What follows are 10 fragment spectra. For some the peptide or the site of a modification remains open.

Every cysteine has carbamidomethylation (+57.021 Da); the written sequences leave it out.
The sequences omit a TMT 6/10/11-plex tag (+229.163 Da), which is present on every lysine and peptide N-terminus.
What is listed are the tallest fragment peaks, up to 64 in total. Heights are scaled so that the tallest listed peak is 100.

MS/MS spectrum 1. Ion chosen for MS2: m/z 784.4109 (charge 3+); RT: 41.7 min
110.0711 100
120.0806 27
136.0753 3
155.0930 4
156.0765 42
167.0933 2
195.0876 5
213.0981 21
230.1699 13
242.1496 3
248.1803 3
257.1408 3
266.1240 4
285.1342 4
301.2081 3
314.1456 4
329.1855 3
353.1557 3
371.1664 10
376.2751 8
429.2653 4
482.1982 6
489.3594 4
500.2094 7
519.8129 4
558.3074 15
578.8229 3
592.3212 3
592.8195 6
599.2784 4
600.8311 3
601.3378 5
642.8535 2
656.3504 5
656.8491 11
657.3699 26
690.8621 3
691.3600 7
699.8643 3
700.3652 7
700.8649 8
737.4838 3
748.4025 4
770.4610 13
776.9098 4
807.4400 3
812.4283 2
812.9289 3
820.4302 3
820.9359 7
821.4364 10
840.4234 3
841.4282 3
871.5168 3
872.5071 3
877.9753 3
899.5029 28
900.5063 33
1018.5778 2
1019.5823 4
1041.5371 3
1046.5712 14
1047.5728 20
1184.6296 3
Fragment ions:
156.0765 y(1)
213.0981 y(2)
314.1456 y(3)
371.1664 y(4)
500.2094 y(5)
599.2784 y(6)
840.4234 y(9)
301.2081 b(1)
429.2653 b(2)
558.3074 b(3)
657.3699 b(4)
770.4610 b(5)
899.5029 b(6)
1046.5712 b(7)
592.3212 b(8)^2+
656.3504 b(9)^2+
699.8643 b(10)^2+
820.4302 b(13)^2+
195.0876 y(2)-18
353.1557 y(4)-18
482.1982 y(5)-18
690.8621 b(10)-18^2+
1018.5778 a(7)
242.1496 internal LGA
257.1408 internal FH-28
266.1240 internal HQ
285.1342 internal FH
110.0711 imm. H
120.0806 imm. F
230.1699 cleaved tag
841.4282 y(9) 13C
900.5063 b(6) 13C
Sequence: AQEVLEFHQSLGALVEGTGH - firm
Protein's organism: Homo sapiens | Order taken from the database: G12-A13

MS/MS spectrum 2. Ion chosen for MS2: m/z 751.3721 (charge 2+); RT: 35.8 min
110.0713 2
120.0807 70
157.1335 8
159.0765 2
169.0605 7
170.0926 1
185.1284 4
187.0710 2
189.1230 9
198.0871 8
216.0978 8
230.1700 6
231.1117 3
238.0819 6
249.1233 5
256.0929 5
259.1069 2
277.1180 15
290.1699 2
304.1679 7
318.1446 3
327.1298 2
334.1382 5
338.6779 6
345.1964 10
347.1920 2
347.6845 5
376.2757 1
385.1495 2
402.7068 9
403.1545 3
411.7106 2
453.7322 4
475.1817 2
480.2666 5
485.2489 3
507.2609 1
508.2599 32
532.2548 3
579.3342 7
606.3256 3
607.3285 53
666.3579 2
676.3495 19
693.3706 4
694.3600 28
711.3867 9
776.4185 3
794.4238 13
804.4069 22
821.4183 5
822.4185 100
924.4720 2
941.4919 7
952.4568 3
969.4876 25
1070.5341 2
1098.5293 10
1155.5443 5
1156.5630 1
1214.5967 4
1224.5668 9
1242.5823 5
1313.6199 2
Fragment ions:
189.1230 y(2)
347.1920 y(4)
345.1964 b(1)
508.2599 b(2)
607.3285 b(3)
694.3600 b(4)
822.4185 b(5)
969.4876 b(6)
1098.5293 b(7)
1155.5443 b(8)
1242.5823 b(9)
1313.6199 b(10)
676.3495 b(4)-18
804.4069 b(5)-18
952.4568 b(6)-17
1224.5668 b(9)-18
480.2666 a(2)
579.3342 a(3)
794.4238 a(5)
941.4919 a(6)
1070.5341 a(7)
157.1335 internal AL-28
159.0765 internal SA
169.0605 internal EG-18
185.1284 internal AL
187.0710 internal EG
198.0871 internal SQ-18
216.0978 internal SQ
249.1233 internal FE-28
259.1069 internal FE-18
277.1180 internal FE
334.1382 internal FEG
120.0807 imm. F
230.1700 cleaved tag
Sequence: DYVSQFEGSALG - firm
Protein's organism: Homo sapiens | Order taken from the database: L11-G12

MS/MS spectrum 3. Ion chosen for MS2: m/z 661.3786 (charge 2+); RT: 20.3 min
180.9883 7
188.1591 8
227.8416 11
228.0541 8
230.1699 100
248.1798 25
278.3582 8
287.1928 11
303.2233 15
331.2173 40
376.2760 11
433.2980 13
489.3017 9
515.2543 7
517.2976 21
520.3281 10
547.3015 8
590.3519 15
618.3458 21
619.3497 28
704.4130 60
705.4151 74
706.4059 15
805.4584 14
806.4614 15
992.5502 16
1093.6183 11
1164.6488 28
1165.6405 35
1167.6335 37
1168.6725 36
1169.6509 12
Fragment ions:
376.2760 y(1)
433.2980 y(2)
520.3281 y(3)
704.4130 y(5)
805.4584 y(6)
331.2173 b(1)
517.2976 b(2)
618.3458 b(3)
303.2233 a(1)
489.3017 a(2)
590.3519 a(3)
230.1699 cleaved tag
Sequence: TWTPSSGK - firm
Order taken from the database: P4-S5

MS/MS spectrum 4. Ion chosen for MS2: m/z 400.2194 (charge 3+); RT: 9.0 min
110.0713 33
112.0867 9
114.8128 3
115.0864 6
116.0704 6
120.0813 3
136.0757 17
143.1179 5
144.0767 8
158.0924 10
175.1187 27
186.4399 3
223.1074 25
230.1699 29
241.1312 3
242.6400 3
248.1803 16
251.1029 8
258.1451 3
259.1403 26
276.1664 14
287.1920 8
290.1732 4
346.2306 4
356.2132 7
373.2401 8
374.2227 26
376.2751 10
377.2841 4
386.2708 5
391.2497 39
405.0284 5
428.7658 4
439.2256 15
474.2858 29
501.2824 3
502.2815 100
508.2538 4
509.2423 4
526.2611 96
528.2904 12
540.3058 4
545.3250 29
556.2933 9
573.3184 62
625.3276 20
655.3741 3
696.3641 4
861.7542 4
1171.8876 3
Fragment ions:
175.1187 y(1)
276.1664 y(2)
439.2256 y(3)
526.2611 y(4)
625.3276 y(5)
696.3641 y(6)
287.1920 b(1)
374.2227 b(2)
502.2815 b(3)
573.3184 b(4)
158.0924 y(1)-17
259.1403 y(2)-17
508.2538 y(4)-18
356.2132 b(2)-18
556.2933 b(4)-17
346.2306 a(2)
474.2858 a(3)
545.3250 a(4)
223.1074 internal SY-28
251.1029 internal SY
258.1451 internal AVS
112.0867 imm. R-17
136.0757 imm. Y
230.1699 cleaved tag
Sequence: GSQAVSYTR at M+1 - firm
Protein's organism: Homo sapiens | Order taken from the database: none

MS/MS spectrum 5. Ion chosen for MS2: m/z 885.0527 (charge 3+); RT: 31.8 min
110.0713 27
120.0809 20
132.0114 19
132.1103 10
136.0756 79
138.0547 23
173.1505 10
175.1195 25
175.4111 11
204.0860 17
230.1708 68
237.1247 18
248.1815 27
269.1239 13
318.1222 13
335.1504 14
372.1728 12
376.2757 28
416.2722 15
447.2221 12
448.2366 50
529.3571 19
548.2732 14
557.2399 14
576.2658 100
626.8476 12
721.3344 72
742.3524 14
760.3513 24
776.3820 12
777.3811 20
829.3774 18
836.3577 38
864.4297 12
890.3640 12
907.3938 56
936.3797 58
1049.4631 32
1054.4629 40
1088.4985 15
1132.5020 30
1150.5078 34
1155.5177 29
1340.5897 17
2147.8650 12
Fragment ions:
175.1195 y(1)
335.1504 y(2)
448.2366 y(3)
721.3344 y(6)
836.3577 y(7)
907.3938 y(8)
1054.4629 y(9)
1155.5177 y(10)
1340.5897 y(12)
447.2221 b(2)
576.2658 b(3)
936.3797 b(6)
1049.4631 b(7)
1150.5078 b(8)
318.1222 y(2)-17
890.3640 y(8)-17
1132.5020 b(8)-18
548.2732 a(3)
120.0809 imm. F
136.0756 imm. Y
230.1708 cleaved tag
Sequence: GCEP(ox)SCLTYGQTFADGTDLCR - fair

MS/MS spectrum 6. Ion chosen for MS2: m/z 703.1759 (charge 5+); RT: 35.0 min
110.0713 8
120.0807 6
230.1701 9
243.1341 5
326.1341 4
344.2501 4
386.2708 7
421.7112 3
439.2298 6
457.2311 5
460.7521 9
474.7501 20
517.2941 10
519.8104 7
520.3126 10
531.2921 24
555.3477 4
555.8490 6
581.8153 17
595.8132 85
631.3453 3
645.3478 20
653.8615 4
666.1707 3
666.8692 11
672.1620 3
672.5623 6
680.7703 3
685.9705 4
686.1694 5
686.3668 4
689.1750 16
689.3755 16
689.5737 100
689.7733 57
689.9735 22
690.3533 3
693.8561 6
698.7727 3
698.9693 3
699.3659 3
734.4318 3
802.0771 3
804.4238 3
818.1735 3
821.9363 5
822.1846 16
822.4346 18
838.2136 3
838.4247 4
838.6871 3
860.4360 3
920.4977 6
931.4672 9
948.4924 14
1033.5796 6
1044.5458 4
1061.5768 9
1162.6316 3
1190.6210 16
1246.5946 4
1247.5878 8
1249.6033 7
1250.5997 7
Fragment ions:
948.4924 y(8)
474.7501 y(8)^2+
1061.5768 y(9)
531.2921 y(9)^2+
1190.6210 y(10)
595.8132 y(10)^2+
1033.5796 b(16)^2+
931.4672 y(8)-17
1044.5458 y(9)-17
120.0807 imm. F
Sequence: N(deam)GRIISYTVVFRDINSQQELQNITTDTR - speculative or NGRIISYTVVFRDINSQQELQNITTDTR at M+1 - speculative
The extra dalton could be deamidation or an isotope peak.

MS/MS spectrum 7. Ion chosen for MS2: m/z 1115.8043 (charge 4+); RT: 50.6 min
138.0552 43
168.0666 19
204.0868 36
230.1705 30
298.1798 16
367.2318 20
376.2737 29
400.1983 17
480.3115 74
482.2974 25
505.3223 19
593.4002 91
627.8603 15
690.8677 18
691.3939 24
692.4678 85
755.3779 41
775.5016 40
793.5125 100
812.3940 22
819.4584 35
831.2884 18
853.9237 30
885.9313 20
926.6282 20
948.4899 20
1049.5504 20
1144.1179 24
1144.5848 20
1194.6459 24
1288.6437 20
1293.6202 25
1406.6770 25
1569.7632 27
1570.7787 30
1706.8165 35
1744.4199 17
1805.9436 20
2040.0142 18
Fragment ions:
376.2737 y(1)
505.3223 y(2)
691.3939 y(3)
819.4584 y(4)
948.4899 y(5)
1049.5504 y(6)
1293.6202 y(8)
1406.6770 y(9)
1569.7632 y(10)
1706.8165 y(11)
853.9237 y(11)^2+
1288.6437 y(20)^2+
367.2318 b(1)
480.3115 b(2)
593.4002 b(3)
692.4678 b(4)
793.5125 b(5)
1194.6459 b(9)
690.8677 b(11)^2+
755.3779 b(12)^2+
812.3940 b(13)^2+
885.9313 b(14)^2+
775.5016 b(5)-18
400.1983 internal VHY
482.2974 internal PTVIA
230.1705 cleaved tag
1570.7787 y(10) 13C
Sequence: HLIVTPSGCGEQ(deam)NM(ox)IGMTPTVIAVHYLDETEQWEK at M+1 - tentative or HLIVTPSGCGEQN(deam)M(ox)IGMTPTVIAVHYLDETEQWEK at M+1 - speculative
Protein's organism: Homo sapiens

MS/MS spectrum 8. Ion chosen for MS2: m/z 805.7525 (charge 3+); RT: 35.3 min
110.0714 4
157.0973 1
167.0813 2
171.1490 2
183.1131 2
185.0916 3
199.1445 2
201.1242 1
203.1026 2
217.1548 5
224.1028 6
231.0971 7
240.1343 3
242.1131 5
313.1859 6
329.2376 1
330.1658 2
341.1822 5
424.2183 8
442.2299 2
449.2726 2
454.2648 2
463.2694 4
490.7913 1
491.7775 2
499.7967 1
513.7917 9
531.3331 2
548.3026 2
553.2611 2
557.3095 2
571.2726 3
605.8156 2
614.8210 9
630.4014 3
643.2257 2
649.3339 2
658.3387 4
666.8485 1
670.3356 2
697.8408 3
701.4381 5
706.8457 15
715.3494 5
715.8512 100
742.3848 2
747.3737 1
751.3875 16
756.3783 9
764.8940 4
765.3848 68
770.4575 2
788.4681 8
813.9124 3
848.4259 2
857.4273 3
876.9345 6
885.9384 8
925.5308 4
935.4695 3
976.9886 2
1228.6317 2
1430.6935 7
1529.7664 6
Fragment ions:
217.1548 y(2)
329.2376 b(1)
531.3331 b(3)
630.4014 b(4)
701.4381 b(5)
788.4681 b(6)
925.5308 b(7)
463.2694 b(7)^2+
513.7917 b(8)^2+
557.3095 b(9)^2+
1228.6317 b(10)
614.8210 b(10)^2+
658.3387 b(11)^2+
1430.6935 b(12)
715.8512 b(12)^2+
1529.7664 b(13)
765.3848 b(13)^2+
813.9124 b(14)^2+
857.4273 b(15)^2+
885.9384 b(16)^2+
935.4695 b(17)^2+
199.1445 y(2)-18
770.4575 b(6)-18
454.2648 b(7)-18^2+
548.3026 b(9)-18^2+
605.8156 b(10)-18^2+
649.3339 b(11)-18^2+
706.8457 b(12)-18^2+
756.3783 b(13)-18^2+
848.4259 b(15)-18^2+
876.9345 b(16)-18^2+
976.9886 b(18)-18^2+
157.0973 internal GV
167.0813 internal PS-18
183.1131 internal TV-18
185.0916 internal PS
201.1242 internal TV
203.1026 internal TT
224.1028 internal PSG-18
231.0971 internal TE
242.1131 internal PSG
330.1658 internal VTE
341.1822 internal VPSG
442.2299 internal PSGVT
571.2726 internal PSGVTE
110.0714 imm. H
Sequence: VTTVASHTSDSDVPSGVTEVVV - firm
Protein's organism: Homo sapiens | Order taken from the database: T18-V20

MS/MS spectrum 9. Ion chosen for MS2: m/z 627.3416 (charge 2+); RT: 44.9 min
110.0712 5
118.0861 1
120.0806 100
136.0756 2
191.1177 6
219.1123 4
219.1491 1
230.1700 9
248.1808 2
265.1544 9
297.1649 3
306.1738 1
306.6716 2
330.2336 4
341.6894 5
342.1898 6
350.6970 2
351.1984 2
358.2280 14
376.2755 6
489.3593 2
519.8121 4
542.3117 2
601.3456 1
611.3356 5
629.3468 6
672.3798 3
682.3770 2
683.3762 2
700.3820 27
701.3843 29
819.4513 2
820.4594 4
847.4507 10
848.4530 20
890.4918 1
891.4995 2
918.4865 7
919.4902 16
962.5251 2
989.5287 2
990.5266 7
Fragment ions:
118.0861 y(1)
265.1544 y(2)
358.2280 b(1)
542.3117 b(3)
629.3468 b(4)
700.3820 b(5)
847.4507 b(6)
918.4865 b(7)
989.5287 b(8)
611.3356 b(4)-18
682.3770 b(5)-18
330.2336 a(1)
601.3456 a(4)
819.4513 a(6)
890.4918 a(7)
191.1177 internal AF-28
219.1123 internal AF
120.0806 imm. F
230.1700 cleaved tag
Sequence: QPSSAFAAFV - firm
Protein's organism: Homo sapiens | Order taken from the database: P2-S3

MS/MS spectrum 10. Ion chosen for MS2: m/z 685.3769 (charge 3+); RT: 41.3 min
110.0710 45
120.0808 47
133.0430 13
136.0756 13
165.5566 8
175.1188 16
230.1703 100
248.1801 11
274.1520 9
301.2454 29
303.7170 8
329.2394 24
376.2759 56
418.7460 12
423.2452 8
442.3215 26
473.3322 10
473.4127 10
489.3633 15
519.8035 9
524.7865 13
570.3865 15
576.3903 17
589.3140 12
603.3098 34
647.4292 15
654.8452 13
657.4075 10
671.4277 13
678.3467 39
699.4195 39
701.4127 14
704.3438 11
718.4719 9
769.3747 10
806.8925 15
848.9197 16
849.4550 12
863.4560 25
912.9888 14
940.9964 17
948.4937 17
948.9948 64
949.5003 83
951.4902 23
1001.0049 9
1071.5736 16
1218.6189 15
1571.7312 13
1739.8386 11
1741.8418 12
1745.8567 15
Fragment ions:
376.2759 y(1)
489.3633 y(2)
576.3903 y(3)
647.4292 y(4)
718.4719 y(5)
1071.5736 y(8)
1218.6189 y(9)
678.3467 y(10)^2+
806.8925 y(12)^2+
863.4560 y(13)^2+
329.2394 b(1)
442.3215 b(2)
570.3865 b(3)
699.4195 b(4)
418.7460 b(5)^2+
603.3098 b(8)^2+
704.3438 b(10)^2+
301.2454 a(1)
671.4277 a(4)
110.0710 imm. H
120.0808 imm. F
230.1703 cleaved tag
Sequence: VIQEHFAEMAASLK and a sodium ion in place of a proton (+21.982 Da), position not fixed by the fragments - good
Protein's organism: Homo sapiens

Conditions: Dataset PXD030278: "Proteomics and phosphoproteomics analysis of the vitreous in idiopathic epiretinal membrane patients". Sample from Homo sapiens. Vitreous lysed with protease and phosphatase inhibitors, acetone-precipitated, trypsin-digested, TMT-labelled, high-pH RP fractionated into 9 fractions, IMAC phosphopeptide enrichment; nanoLC-MS/MS on Orbitrap Exploris 480 with FAIMS, DDA HCD. Sample conditions: material: vitreous humor. Protein cleavage by trypsin. Spectra were recorded on Orbitrap Exploris 480 using HCD fragmentation.